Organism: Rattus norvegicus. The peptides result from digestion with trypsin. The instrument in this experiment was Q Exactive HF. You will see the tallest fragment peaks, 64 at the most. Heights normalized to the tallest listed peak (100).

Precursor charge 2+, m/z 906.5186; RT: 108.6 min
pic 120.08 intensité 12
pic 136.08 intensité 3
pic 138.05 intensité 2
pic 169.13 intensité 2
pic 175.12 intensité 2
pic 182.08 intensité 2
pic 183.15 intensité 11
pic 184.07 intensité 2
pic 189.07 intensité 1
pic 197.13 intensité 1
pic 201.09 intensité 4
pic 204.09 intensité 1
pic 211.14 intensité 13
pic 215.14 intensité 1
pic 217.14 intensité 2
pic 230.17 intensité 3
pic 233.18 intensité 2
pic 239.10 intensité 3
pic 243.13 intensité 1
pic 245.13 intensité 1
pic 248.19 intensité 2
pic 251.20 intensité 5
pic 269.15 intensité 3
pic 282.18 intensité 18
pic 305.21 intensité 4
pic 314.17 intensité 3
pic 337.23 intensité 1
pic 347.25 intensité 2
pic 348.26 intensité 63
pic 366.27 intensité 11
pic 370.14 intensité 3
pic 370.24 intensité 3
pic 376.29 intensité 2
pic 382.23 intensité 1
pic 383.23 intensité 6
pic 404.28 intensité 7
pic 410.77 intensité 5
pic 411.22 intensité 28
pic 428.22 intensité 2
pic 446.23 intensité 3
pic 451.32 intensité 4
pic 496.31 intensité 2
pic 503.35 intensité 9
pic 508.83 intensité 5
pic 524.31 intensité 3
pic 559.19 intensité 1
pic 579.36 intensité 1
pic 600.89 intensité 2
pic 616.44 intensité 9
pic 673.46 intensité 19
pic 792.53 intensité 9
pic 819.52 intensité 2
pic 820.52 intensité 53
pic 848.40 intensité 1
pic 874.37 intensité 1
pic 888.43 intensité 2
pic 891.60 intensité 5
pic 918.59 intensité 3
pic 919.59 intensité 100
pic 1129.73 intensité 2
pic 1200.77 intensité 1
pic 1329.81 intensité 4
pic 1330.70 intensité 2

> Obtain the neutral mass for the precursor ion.
By the relation M = (m/z − 1.00728) × 2, M is 1811.023 Da.

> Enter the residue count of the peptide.
The peptide has 14 residues.

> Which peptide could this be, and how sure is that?
[+304.2071]-VVLGFVPLAEIMGY - high, 99%

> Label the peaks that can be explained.
Imm-F 120.08; Imm-Y 136.08; internal VP-CO 169.13; y1 182.08; internal PL-CO 183.15; internal MG 189.07; internal VP 197.13; internal AE 201.09; internal PL 211.14; internal EI-CO 215.14; internal IM-CO 217.14; y2 239.10; internal EI 243.13; internal IM 245.13; internal PLA 282.18; cleaved tag 305.21; internal LAE 314.17; y3 370.14; a1 376.29; b1 404.28; internal PLAE 411.22; b2 503.35; internal PLAEI 524.31; b3 616.44; b4 673.46; a5 792.53; b5 820.52; a6 891.60; b6 919.59; b8 1129.73; b9 1200.77; b10 1329.81

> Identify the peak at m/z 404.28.
That peak, m/z 404.28, is b1: the first residue (V), charge 1+.

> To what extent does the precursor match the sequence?
Since the calculated m/z is 906.5187, the error works out to -0.1 ppm.

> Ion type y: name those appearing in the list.
y1, y2 and y3.